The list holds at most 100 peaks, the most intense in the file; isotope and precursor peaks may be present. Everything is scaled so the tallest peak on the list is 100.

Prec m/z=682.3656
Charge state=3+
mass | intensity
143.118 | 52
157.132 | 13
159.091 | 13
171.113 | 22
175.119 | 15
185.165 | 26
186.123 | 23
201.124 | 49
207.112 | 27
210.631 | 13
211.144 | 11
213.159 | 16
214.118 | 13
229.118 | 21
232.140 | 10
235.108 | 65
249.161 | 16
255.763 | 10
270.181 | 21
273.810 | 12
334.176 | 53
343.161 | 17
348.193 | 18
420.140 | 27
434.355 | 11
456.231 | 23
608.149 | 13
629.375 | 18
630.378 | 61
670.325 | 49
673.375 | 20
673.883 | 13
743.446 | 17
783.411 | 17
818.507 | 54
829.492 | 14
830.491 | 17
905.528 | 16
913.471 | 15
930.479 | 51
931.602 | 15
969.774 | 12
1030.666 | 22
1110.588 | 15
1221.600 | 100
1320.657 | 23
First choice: GLVENVIVGYAFLVDSHGR (99%)
Calculated monoisotopic mass: 2044.0742 Da
Precursor error: +0.4 ppm
Source protein: Mitochondrial ATPase complex subunit ATP10 (NEMVEDRAFT_v1g240743, A7RU97)
Measured neutral mass: 2044.075 Da
Peaks accounted for: 175.119: y1, 232.140: y2, 456.231: y4, 670.325: y6, 783.411: y7, 930.479: y8, 1221.600: y11, 1320.657: y12, 171.113: b2, 270.181: b3, 143.118: a2, 343.161: internal-VEN

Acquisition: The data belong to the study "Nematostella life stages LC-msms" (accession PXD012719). The sample comes from Nematostella vectensis. The digestion used trypsin. Spectra were acquired on Q Exactive. Note that fragments of known charge are reported as if singly charged.